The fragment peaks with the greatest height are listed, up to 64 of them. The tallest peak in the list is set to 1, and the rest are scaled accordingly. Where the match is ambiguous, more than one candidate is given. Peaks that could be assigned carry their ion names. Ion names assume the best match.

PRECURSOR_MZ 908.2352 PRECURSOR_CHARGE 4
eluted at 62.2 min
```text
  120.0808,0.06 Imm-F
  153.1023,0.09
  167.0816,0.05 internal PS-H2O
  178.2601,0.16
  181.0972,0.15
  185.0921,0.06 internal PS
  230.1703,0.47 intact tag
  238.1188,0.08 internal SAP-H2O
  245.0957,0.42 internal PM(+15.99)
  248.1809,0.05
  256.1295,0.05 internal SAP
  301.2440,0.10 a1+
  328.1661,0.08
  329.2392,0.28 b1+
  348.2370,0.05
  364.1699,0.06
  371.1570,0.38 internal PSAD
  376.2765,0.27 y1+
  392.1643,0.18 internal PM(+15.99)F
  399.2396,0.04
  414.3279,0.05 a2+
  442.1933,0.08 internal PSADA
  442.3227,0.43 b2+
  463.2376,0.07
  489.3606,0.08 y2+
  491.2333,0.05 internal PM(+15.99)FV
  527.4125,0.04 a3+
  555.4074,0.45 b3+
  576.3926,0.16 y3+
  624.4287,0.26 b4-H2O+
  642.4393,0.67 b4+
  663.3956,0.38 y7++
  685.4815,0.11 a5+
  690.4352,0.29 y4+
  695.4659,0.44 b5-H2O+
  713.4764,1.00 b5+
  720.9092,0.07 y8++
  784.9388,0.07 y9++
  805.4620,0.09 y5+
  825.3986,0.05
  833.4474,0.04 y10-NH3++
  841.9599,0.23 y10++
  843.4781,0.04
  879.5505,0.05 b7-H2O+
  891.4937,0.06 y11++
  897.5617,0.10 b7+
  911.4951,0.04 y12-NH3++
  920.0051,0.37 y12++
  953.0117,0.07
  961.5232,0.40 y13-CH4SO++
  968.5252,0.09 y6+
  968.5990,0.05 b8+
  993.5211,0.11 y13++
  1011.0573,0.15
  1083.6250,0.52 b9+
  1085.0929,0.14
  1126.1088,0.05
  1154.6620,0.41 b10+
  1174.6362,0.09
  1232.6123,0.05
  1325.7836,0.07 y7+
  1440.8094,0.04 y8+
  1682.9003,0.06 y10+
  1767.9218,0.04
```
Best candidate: (+229.16)-VIISAPSADAPM(+15.99)FVM(+15.99)GVNQDK(+229.16)YDNSLK(+229.16)
Certainty: 0.99
Modified residues: a TMT 6/10/11-plex tag on the N-terminus, oxidation on M12, oxidation on M15, a TMT 6/10/11-plex tag on K21 and a TMT 6/10/11-plex tag on K27 | Theoretical neutral mass: 3628.9089 Da | Bonds covered: 22 of 26 | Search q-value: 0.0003 | Order not shown by the fragments: P6-S7, P11-V14

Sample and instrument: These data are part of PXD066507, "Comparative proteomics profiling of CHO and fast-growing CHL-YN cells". This one is from Cricetulus griseus. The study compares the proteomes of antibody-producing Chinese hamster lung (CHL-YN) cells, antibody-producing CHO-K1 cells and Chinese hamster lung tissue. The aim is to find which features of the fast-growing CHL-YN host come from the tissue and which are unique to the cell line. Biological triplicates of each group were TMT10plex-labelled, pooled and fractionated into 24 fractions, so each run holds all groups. Conditions of this sample: tmt channels: CHO-K1-IgG cells, CHL-YN-IgG cells, lung tissue (triplicates); fraction: 12. The proteins had been digested by trypsin. Precursors were fragmented using HCD; instrument: Orbitrap Fusion Lumos.